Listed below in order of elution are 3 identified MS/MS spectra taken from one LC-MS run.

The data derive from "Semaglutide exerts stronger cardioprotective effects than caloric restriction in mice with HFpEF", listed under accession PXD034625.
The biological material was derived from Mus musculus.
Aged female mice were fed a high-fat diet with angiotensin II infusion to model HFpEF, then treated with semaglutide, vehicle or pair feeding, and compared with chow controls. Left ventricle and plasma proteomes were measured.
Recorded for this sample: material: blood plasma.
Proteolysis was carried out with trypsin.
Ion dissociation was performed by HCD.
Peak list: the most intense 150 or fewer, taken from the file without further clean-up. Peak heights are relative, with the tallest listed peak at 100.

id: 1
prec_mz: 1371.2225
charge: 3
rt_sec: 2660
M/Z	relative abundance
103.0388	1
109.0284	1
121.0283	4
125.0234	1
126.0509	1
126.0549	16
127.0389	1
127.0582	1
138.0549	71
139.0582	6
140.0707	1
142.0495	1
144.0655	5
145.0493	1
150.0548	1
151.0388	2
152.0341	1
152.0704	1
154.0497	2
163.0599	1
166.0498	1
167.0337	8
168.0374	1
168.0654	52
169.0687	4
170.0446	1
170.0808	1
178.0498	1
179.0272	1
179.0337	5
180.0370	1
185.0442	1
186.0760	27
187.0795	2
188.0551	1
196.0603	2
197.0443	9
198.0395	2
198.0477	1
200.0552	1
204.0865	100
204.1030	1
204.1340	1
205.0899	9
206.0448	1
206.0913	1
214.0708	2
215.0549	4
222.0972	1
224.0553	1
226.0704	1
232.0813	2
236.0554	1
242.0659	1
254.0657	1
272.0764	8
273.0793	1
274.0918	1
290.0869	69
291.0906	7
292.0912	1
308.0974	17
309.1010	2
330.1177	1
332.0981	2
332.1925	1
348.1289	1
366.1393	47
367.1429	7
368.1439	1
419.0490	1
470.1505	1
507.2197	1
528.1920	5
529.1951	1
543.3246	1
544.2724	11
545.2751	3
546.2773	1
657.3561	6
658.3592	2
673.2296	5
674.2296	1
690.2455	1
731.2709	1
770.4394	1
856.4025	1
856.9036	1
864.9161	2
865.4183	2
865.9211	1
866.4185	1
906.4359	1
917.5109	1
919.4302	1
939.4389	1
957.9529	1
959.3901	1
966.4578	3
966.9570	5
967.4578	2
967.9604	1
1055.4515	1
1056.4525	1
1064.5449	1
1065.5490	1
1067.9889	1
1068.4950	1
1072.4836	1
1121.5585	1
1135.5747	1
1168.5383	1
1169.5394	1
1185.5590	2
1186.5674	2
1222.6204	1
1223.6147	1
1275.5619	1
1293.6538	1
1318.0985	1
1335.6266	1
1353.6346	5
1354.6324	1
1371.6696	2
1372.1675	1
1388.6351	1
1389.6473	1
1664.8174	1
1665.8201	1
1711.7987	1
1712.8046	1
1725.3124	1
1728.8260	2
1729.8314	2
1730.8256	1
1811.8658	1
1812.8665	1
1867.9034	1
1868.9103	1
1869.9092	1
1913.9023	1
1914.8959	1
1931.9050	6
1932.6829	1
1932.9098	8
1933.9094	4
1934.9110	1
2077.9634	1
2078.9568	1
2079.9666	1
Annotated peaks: 544.2724: y5; 657.3561: y6 +L; 917.5109: y8 +FI; 1222.6204: y11 +SAM[Oxidation]; 1072.4836: b10; 1185.5590: b11 +L; 1055.4515: b10-NH3; 1121.5585: b11-CH4SO; 1168.5383: b11-NH3; 138.0549: HexNAc fragment; 144.0655: HexNAc fragment; 168.0654: HexNAc-2H2O; 186.0760: HexNAc-H2O; 204.0865: HexNAc; 290.0869: NeuGc-H2O; 308.0974: NeuGc; 366.1393: HexHexNAc; 528.1920: Hex2HexNAc; 864.9161: Y0^2+; 966.4578: Y1^2+; 1728.8260: Y0; 1931.9050: Y1; 139.0582: HexNAc fragment isotope; 169.0687: HexNAc-2H2O isotope; 187.0795: HexNAc-H2O isotope; 205.0899: HexNAc isotope; 206.0913: HexNAc 2nd isotope; 291.0906: NeuGc-H2O isotope; 292.0912: NeuGc-H2O 2nd isotope; 309.1010: NeuGc isotope; 367.1429: HexHexNAc isotope; 368.1439: HexHexNAc 2nd isotope; 529.1951: Hex2HexNAc isotope; 545.2751: y5 isotope; 546.2773: y5 2nd isotope; 658.3592: y6 isotope; 865.4183: Y0^2+ isotope; 865.9211: Y0^2+ 2nd isotope; 866.4185: Y0^2+ 3rd isotope; 966.9570: Y1^2+ isotope; 967.4578: Y1^2+ 2nd isotope; 967.9604: Y1^2+ 3rd isotope; 1056.4525: b10-NH3 isotope; 1169.5394: b11-NH3 isotope; 1186.5674: b11 isotope; 1223.6147: y11 isotope; 1729.8314: Y0 isotope; 1730.8256: Y0 2nd isotope; 1932.9098: Y1 isotope; 1933.9094: Y1 2nd isotope; 1934.9110: Y1 3rd isotope
Proposed sequence: YTGNASAM[Oxidation]FILPDQGK with an N-glycan of about 2383 Da, composition not settled
Reliability: very likely, 90%
Runners-up: none in contention

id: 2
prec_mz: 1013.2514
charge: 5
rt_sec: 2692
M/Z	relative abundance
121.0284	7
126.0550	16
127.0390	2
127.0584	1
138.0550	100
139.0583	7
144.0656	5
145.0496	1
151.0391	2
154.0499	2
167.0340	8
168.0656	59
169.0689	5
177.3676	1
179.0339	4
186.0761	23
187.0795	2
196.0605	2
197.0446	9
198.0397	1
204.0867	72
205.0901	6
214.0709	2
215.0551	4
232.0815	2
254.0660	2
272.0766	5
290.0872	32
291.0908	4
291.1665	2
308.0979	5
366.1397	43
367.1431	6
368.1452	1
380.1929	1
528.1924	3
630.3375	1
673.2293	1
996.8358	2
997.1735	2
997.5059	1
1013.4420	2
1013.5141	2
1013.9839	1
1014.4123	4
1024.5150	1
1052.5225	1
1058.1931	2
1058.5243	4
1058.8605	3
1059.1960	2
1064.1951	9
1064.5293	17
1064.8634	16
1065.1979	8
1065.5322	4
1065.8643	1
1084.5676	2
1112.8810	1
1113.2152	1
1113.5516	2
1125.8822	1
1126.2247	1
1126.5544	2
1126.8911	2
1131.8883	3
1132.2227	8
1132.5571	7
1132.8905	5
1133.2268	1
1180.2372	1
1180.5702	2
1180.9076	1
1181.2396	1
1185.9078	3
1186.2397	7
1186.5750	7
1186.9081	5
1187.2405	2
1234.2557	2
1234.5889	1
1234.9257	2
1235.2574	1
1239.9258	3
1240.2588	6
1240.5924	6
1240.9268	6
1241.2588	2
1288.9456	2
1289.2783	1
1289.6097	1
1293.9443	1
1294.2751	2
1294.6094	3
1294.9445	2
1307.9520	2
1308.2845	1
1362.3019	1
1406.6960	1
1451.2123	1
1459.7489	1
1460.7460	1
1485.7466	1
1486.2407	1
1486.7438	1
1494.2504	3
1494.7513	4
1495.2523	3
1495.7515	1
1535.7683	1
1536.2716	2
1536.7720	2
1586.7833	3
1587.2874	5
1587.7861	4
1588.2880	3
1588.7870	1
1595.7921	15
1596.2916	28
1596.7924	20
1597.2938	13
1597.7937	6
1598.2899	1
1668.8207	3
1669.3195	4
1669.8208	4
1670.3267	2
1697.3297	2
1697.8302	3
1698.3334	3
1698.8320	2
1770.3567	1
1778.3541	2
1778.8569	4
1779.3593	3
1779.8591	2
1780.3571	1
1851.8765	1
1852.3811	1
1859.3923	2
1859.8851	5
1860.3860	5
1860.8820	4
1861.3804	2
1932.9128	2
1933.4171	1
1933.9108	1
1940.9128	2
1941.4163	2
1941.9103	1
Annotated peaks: 291.1665: y3 +GSK; 1084.5676: y9; 1459.7489: y12 +FLD; 380.1929: b3 +ELH; 630.3375: b5 +HL; 138.0550: HexNAc fragment; 144.0656: HexNAc fragment; 168.0656: HexNAc-2H2O; 186.0761: HexNAc-H2O; 204.0867: HexNAc; 290.0872: NeuGc-H2O; 308.0979: NeuGc; 366.1397: HexHexNAc; 528.1924: Hex2HexNAc; 1064.1951: Y1^3+; 1131.8883: Y2^3+; 1185.9078: Y3^3+; 1239.9258: Y4^3+; 1293.9443: Y5^3+; 1494.2504: Y0^2+; 1595.7921: Y1^2+; 1697.3297: Y2^2+; 1778.3541: Y3^2+; 1859.3923: Y4^2+; 139.0583: HexNAc fragment isotope; 169.0689: HexNAc-2H2O isotope; 187.0795: HexNAc-H2O isotope; 205.0901: HexNAc isotope; 291.0908: NeuGc-H2O isotope; 367.1431: HexHexNAc isotope; 368.1452: HexHexNAc 2nd isotope; 1064.5293: Y1^3+ isotope; 1064.8634: Y1^3+ 2nd isotope; 1065.1979: Y1^3+ 3rd isotope; 1132.2227: Y2^3+ isotope; 1132.5571: Y2^3+ 2nd isotope; 1132.8905: Y2^3+ 3rd isotope; 1186.2397: Y3^3+ isotope; 1186.5750: Y3^3+ 2nd isotope; 1186.9081: Y3^3+ 3rd isotope; 1240.2588: Y4^3+ isotope; 1240.5924: Y4^3+ 2nd isotope; 1240.9268: Y4^3+ 3rd isotope; 1294.2751: Y5^3+ isotope; 1294.6094: Y5^3+ 2nd isotope; 1294.9445: Y5^3+ 3rd isotope; 1460.7460: y12 isotope; 1494.7513: Y0^2+ isotope; 1495.2523: Y0^2+ 2nd isotope; 1495.7515: Y0^2+ 3rd isotope; 1596.2916: Y1^2+ isotope; 1596.7924: Y1^2+ 2nd isotope; 1597.2938: Y1^2+ 3rd isotope; 1697.8302: Y2^2+ isotope; 1698.3334: Y2^2+ 2nd isotope; 1698.8320: Y2^2+ 3rd isotope; 1778.8569: Y3^2+ isotope; 1779.3593: Y3^2+ 2nd isotope; 1779.8591: Y3^2+ 3rd isotope; 1859.8851: Y4^2+ isotope; 1860.3860: Y4^2+ 2nd isotope; 1860.8820: Y4^2+ 3rd isotope
Proposed sequence: ELHHLQEQNVSNVFLDKEEFFIGSK with an N-glycan of about 2075 Da, composition not settled
Reliability: very likely, 90%
Runners-up: none in contention

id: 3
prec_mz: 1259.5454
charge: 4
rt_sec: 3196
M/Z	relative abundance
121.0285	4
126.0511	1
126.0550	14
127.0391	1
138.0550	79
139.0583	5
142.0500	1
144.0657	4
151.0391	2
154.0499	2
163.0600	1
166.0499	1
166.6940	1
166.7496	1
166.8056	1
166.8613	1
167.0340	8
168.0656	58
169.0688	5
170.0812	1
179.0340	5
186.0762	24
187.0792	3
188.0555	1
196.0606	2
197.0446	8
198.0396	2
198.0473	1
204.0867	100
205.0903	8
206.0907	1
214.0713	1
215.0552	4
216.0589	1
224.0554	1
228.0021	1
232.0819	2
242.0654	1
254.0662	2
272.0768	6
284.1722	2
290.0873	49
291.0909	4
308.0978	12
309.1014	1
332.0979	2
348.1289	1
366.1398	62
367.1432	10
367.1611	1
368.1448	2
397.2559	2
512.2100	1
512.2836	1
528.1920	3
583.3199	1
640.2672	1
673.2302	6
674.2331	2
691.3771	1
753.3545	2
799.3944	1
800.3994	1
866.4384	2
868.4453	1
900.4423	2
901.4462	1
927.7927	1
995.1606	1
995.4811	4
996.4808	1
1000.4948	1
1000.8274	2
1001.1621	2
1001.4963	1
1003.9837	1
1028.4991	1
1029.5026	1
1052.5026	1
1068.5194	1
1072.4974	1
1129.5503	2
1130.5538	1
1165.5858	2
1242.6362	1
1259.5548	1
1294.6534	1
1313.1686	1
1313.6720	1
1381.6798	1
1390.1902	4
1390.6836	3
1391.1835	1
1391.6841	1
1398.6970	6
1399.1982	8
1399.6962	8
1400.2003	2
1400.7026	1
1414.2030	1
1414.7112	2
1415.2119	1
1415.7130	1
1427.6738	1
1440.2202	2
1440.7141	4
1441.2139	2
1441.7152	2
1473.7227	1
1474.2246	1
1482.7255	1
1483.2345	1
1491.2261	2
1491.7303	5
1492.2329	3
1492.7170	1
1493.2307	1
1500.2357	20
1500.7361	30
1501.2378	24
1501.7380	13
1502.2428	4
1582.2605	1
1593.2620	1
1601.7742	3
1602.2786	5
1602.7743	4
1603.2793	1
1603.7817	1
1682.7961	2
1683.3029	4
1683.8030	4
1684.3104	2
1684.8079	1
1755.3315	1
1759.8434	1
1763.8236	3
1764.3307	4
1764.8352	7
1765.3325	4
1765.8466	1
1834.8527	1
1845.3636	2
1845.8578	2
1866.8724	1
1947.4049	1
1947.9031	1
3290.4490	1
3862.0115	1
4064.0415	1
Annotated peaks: 284.1722: y2 +HK; 397.2559: y3 +I; 900.4423: y8; 1129.5503: y10 +TQ; 1242.6362: y11 +L; 640.2672: b6; 753.3545: b7 +I; 866.4384: b8 +L; 995.4811: b9 +E; 1165.5858: b11 +GL; 138.0550: HexNAc fragment; 144.0657: HexNAc fragment; 168.0656: HexNAc-2H2O; 186.0762: HexNAc-H2O; 204.0867: HexNAc; 290.0873: NeuGc-H2O; 308.0978: NeuGc; 366.1398: HexHexNAc; 528.1920: Hex2HexNAc; 1398.6970: Y0^2+; 1500.2357: Y1^2+; 1601.7742: Y2^2+; 1682.7961: Y3^2+; 1763.8236: Y4^2+; 139.0583: HexNAc fragment isotope; 169.0688: HexNAc-2H2O isotope; 187.0792: HexNAc-H2O isotope; 205.0903: HexNAc isotope; 291.0909: NeuGc-H2O isotope; 309.1014: NeuGc isotope; 367.1432: HexHexNAc isotope; 368.1448: HexHexNAc 2nd isotope; 901.4462: y8 isotope; 996.4808: b9 isotope; 1130.5538: y10 isotope; 1399.1982: Y0^2+ isotope; 1399.6962: Y0^2+ 2nd isotope; 1400.2003: Y0^2+ 3rd isotope; 1500.7361: Y1^2+ isotope; 1501.2378: Y1^2+ 2nd isotope; 1501.7380: Y1^2+ 3rd isotope; 1602.2786: Y2^2+ isotope; 1602.7743: Y2^2+ 2nd isotope; 1603.2793: Y2^2+ 3rd isotope; 1683.3029: Y3^2+ isotope; 1683.8030: Y3^2+ 2nd isotope; 1684.3104: Y3^2+ 3rd isotope; 1764.3307: Y4^2+ isotope; 1764.8352: Y4^2+ 2nd isotope; 1765.3325: Y4^2+ 3rd isotope
Proposed sequence: GDTHTQILEGLQFN[Glycan:HexNAc4Hex5NeuGc2]LTQTSEADIHK isolated at M+2
Reliability: very likely, 90%
Runners-up: none in contention